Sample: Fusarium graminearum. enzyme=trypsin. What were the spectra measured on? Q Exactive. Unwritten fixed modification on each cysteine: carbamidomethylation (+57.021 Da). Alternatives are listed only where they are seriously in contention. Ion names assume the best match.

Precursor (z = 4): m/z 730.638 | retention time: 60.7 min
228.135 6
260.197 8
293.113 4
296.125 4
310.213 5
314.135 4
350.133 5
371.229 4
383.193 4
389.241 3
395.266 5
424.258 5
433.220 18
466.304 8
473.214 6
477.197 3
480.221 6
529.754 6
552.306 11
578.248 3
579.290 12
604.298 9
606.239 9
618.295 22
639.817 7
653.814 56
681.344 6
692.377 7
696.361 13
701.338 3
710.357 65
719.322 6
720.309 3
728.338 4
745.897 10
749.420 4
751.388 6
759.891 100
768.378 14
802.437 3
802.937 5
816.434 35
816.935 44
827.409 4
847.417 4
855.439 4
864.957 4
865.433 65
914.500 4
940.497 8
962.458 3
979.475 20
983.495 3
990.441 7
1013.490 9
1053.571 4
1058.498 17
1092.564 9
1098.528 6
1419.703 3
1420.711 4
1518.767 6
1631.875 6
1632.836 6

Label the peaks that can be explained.
228.14: internal VQ
260.20: y2
293.11: internal EY
296.13: internal PSE-H2O
310.21: internal VIP
314.14: internal PSE
371.23: y3-H2O
389.24: y3
424.26: internal PVLN
433.22: y7^2+
477.20: internal PSEY
480.22: b4
552.31: y4
579.29: b5
606.24: internal PSEYE
618.30: b10^2+
653.81: b11^2+
681.34: y5
692.38: b6
710.36: b12^2+
719.32: internal PSEYEL
759.89: b13^2+
768.38: y6
816.43: b14^2+
816.94: b14^2+ M+1
847.42: y7-H2O
855.44: b7
864.96: b15^2+
865.43: y7
914.50: b16^2+
962.46: y8-NH3
979.48: y8
983.50: b8
1092.56: y9
1098.53: b9
1419.70: b12
1420.71: b12 M+1
1518.77: b13

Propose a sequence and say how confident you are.
DVQHVLYQDHAIVIPVLNPSEYELK, probability 99%

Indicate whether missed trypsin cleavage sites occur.
No.

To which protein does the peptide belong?
Uncharacterized protein (FUG_LOCUS562226, A0A2H3H161, Gibberella zeae), residues 55 to 79.